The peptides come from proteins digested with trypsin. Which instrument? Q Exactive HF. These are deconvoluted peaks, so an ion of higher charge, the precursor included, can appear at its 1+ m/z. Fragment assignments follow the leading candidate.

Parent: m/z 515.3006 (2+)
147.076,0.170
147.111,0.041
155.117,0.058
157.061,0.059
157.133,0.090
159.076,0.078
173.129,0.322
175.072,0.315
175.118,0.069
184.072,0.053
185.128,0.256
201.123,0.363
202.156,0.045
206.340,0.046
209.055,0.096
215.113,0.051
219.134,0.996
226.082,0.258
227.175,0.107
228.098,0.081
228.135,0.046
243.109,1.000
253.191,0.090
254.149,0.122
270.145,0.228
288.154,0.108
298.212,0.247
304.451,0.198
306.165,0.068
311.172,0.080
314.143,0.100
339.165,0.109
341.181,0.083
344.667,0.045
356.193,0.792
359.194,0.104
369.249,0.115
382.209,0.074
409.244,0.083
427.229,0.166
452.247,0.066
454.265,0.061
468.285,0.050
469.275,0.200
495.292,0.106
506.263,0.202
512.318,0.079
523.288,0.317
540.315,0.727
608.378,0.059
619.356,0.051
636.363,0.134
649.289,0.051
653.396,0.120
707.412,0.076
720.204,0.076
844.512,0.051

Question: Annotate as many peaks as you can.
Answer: 219.134 y2+ +SL, 306.165 y3+ +S, 243.109 b2+ +NQ, 356.193 b3+ +L, 469.275 b4+ +L, 540.315 b5+ +A, 653.396 b6+ +I, 201.123 y2-H2O+, 288.154 y3-H2O+, 359.194 y4-H2O+, 226.082 b2-NH3+, 339.165 b3-NH3+, 452.247 b4-NH3+, 523.288 b5-NH3+, 707.412 b7-NH3+, 215.113 a2+, 512.318 a5+, 147.076 int. SS-CO, 157.061 int. SS-H2O, 157.133 int. LA-CO, 159.076 int. AS, 175.072 int. SS, 185.128 int. LA, 227.175 int. LL, 298.212 int. LLA, 369.249 int. LAIA

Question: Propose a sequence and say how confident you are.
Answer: NQLLAIASSL
How sure: high, 99%

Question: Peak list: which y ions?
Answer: y2 and y3.

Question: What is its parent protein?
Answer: Propionyl-CoA carboxylase alpha chain, mitochondrial (PCCA, P05165), residues 523 to 532.

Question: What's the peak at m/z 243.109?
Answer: Peak at m/z 243.109, assigned b2+: the first 2 residues (NQ), charge 1+.

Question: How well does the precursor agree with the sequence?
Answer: Theoretical m/z = 515.3006, thus error = 0.0 ppm.